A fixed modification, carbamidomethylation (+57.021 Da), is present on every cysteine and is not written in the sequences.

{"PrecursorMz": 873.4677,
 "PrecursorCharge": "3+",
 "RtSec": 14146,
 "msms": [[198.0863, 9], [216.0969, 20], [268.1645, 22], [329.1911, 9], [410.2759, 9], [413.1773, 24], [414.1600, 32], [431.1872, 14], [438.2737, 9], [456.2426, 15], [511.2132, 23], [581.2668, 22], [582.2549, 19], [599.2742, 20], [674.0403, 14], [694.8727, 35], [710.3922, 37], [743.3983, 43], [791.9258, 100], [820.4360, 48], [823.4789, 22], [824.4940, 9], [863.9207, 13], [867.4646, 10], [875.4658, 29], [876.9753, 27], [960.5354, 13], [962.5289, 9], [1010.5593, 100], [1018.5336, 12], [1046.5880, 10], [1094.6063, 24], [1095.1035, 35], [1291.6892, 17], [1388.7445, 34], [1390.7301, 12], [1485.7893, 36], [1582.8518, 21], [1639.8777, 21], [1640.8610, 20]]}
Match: QSTNPAPGILGPPPPSFHLGGPAVGPR
How sure: 99%
Molecular formula: C119H184N34O33 | Precursor mass error: +1.8 ppm | Share of listed intensity explained: 85% | Backbone bonds with an ion: 13 of 26 | Protein match: Matrin-3 (MATR3, P43243) | Taxon: Homo sapiens | Order taken from the database: Q1-S2, T3-N4, P5-A6, P7-I9, P15-F17, G20-V24, G25-R27
Interpreted peaks:
ion	m/z
y3	329.1911
y8	710.3922
y9	823.4789
y10	960.5354
y13	1291.6892
y14	1388.7445
y14++	694.8727
y15	1485.7893
y15++	743.3983
y16	1582.8518
y16++	791.9258
y17	1639.8777
y17++	820.4360
y18++	876.9753
y21++	1010.5593
y23++	1094.6063
b2	216.0969
b4	431.1872
b6	599.2742
b2-H2O	198.0863
b4-H2O	413.1773
b4-NH3	414.1600
b5-NH3	511.2132
b6-H2O	581.2668
b6-NH3	582.2549
b11-H2O	1018.5336
p-H2O+++	867.4646
internal PGI	268.1645
y23++ isotope	1095.1035

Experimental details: The sample derives from Homo sapiens. The sample: strain: K562; treatment: none (nuclear proteome); extract: nuclear extract, FASP digest; method: label-free, SAX fractionation; fraction: SAX pH 11. The method of fragmentation was HCD.